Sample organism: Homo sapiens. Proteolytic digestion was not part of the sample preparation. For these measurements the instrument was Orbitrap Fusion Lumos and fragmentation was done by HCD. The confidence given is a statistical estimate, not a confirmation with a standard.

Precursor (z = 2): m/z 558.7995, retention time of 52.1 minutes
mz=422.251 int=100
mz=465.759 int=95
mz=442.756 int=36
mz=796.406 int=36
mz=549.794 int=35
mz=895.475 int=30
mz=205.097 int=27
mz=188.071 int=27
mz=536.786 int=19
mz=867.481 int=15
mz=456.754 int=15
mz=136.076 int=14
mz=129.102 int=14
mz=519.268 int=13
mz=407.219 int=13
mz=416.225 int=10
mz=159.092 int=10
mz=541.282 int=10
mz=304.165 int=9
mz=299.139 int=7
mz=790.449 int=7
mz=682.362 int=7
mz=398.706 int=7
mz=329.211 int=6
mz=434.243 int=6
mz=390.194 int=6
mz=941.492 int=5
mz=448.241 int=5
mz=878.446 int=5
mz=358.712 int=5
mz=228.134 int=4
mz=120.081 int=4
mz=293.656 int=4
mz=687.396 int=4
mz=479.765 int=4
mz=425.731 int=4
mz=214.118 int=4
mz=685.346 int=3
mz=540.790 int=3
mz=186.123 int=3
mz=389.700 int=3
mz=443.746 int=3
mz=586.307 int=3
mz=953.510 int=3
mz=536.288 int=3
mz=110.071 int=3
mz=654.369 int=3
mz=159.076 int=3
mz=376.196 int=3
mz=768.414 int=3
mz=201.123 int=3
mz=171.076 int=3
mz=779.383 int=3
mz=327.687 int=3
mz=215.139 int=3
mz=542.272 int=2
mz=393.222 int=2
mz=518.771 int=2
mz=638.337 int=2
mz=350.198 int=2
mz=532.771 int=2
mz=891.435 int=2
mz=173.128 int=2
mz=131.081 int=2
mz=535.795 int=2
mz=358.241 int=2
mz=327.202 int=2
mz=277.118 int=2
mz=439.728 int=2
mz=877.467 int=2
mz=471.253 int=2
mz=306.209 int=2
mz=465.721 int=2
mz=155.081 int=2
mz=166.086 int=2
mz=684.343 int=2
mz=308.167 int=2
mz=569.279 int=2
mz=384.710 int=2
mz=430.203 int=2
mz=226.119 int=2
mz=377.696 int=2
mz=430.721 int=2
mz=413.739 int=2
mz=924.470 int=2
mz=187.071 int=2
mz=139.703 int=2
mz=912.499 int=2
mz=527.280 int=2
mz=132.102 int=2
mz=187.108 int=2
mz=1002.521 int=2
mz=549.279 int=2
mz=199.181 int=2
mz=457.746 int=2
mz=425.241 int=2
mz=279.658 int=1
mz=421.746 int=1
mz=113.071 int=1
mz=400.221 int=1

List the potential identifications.
GTDRRLNVW, confident

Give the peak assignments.
131.081 is a2, 159.076 is b2, 159.092 is imm W, 186.123 is int(NV-CO), 205.097 is y1, 214.118 is int(NV), 228.134 is int(LN), 293.656 is b5^2, 304.165 is y2, 327.202 is int(LNV), 350.198 is b6^2, 398.706 is b7-NH3^2, 407.219 is b7^2, 413.739 is y6-NH3^2, 422.251 is y6^2, 430.203 is b4, 448.241 is b8-NH3^2, 456.754 is b8^2, 471.253 is y7-NH3^2, 479.765 is y7^2, 549.794 is parent-H2O^2, 569.279 is b5-NH3, 586.307 is b5, 682.362 is b6-NH3, 687.396 is y5, 796.406 is b7-NH3, 895.475 is b8-NH3, 912.499 is b8, 941.492 is y7-NH3

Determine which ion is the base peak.
The peak at m/z 422.251 is the ion y6^2, which here means the last 6 residues (RRLNVW), charge 2+.

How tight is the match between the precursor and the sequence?
With a calculated m/z of 558.7991, the error comes to +0.8 ppm.

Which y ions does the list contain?
y1, y2, y5, y6 and y7.

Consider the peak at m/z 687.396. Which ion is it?
That peak, m/z 687.396, is y5: the last 5 residues (RLNVW), charge 1+.